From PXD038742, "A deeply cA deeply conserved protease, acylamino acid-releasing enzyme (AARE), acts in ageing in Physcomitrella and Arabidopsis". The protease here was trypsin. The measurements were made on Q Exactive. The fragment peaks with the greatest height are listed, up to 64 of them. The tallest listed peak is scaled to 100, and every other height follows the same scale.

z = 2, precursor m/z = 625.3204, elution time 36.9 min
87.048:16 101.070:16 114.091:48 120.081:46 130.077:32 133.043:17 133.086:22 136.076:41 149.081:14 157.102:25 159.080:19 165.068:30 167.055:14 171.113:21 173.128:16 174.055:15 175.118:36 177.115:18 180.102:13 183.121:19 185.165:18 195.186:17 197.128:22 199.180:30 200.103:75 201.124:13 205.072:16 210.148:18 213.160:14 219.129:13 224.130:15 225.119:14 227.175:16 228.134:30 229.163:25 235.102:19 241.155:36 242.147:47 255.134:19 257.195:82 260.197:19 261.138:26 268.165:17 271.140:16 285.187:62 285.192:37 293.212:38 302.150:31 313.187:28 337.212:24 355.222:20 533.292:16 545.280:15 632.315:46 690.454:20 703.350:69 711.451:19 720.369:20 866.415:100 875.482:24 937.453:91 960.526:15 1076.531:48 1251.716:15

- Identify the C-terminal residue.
  That is tryptophan (W).

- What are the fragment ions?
  302.150 y2
545.280 y4
632.315 y5
703.350 y6
866.415 y7
937.453 y8
200.103 b3
313.187 b4
285.192 a4
136.076 imm. Y

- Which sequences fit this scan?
  AAGLAYASSRPW
Assignment confidence: 99%
Other contenders: none

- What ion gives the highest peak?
  m/z 866.415 is due to y7, that is, the last 7 residues (YASSRPW), charge 1+.

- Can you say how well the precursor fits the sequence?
  Calculated m/z: 625.3198; error: +0.9 ppm.